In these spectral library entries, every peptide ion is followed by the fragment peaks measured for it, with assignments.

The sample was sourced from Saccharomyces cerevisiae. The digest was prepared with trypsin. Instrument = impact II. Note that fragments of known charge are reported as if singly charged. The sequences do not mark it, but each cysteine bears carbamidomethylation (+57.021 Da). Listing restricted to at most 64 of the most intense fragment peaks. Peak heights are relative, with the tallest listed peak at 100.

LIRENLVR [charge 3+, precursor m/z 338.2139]
200.137	35	?
217.080	20	?
221.140	49	?
235.107	17	?
242.145	46	?
242.191	23	?
248.649	20	?
253.169	45	?
256.147	24	?
256.185	20	?
274.183	18	y2
281.471	28	?
287.152	21	?
298.107	32	?
300.192	27	?
302.082	22	?
312.194	22	?
313.162	24	?
318.702	26	?
319.104	25	?
328.188	37	?
330.708	21	?
335.841	22	?
340.710	33	?
364.202	55	?
374.201	26	?
376.129	18	?
383.163	22	?
383.281	18	b3
384.215	19	?
385.221	59	y6-NH3^2+
387.270	26	y3
393.736	18	y6^2+
400.188	25	?
400.241	30	?
420.753	22	?
427.232	23	?
441.283	27	?
442.259	25	?
446.283	21	?
450.276	63	y7^2+
452.227	25	?
457.322	21	?
468.247	24	?
485.286	100	?
496.250	49	?
501.324	33	y4
512.277	21	?
512.314	63	b4
513.276	49	int IREN
515.363	21	?
558.359	18	?
561.330	22	?
567.329	30	?
568.342	39	?
595.332	39	?
598.364	60	a5
600.348	16	?
626.370	28	b5
630.357	61	y5
709.394	18	?
727.414	24	?
769.428	69	y6-NH3
901.534	42	?
ID confidence: 0.98

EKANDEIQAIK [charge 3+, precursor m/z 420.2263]
208.094	8	?
215.133	7	?
222.122	6	?
223.111	19	?
240.133	33	b2-H2O
242.194	8	?
253.092	9	?
258.145	16	b2
260.198	26	y2
276.872	9	?
281.124	12	?
296.157	20	?
302.194	10	?
311.168	19	b3-H2O
315.648	8	?
328.134	10	?
329.183	9	b3
331.234	34	y3
339.143	8	?
351.161	16	?
354.200	8	?
355.158	13	?
358.141	10	?
359.686	9	?
360.142	7	?
369.179	14	?
376.193	7	?
380.187	7	?
408.730	11	y7^2+
428.193	6	?
441.283	10	y4-H2O
442.270	26	y4-NH3
443.219	9	b4
459.297	29	y4
462.191	6	?
473.204	6	?
476.212	8	?
493.214	7	?
495.223	14	?
500.262	13	?
519.739	6	?
523.215	6	?
530.487	9	?
540.246	15	b5-H2O
549.275	6	?
558.243	9	b5
572.375	21	y5
606.259	8	?
641.324	8	?
652.221	7	?
656.341	6	?
670.272	8	b6-NH3
687.290	6	b6
779.267	6	?
785.375	15	?
786.389	12	?
788.362	16	?
931.482	39	?
974.458	8	?
1042.520	20	?
1045.505	13	?
1060.521	100	?
1077.509	23	?
1082.399	7	?
ID confidence: 0.99